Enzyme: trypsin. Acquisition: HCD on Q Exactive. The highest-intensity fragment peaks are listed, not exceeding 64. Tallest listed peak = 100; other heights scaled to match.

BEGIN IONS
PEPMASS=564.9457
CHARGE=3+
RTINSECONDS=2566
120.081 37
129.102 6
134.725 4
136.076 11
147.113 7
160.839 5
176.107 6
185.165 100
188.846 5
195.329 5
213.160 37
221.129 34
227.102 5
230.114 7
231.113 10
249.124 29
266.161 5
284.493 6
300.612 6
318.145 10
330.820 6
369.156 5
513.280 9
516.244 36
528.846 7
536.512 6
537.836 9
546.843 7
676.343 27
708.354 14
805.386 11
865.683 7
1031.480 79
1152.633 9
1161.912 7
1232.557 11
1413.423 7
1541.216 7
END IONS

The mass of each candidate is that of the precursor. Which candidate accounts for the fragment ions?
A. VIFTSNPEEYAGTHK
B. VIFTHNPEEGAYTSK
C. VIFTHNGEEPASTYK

A; VIFTSNPEEYAGTHK. Looking at matched b and y ions, we get 8 for A, 3 for B and 3 for C.

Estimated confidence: 0.99
Marked peaks: {"F immonium": 120.081, "y1-H2O": 129.102, "Y immonium": 136.076, "y1": 147.113, "a2": 185.165, "b2": 213.160, "internal FT-CO": 221.129, "internal PE": 227.102, "internal AGT": 230.114, "internal FT-H2O": 231.113, "internal FT": 249.124, "y2-H2O": 266.161, "y5": 513.280, "y9²⁺": 516.244, "y6": 676.343, "y7": 805.386, "y9": 1031.480, "y11": 1232.557}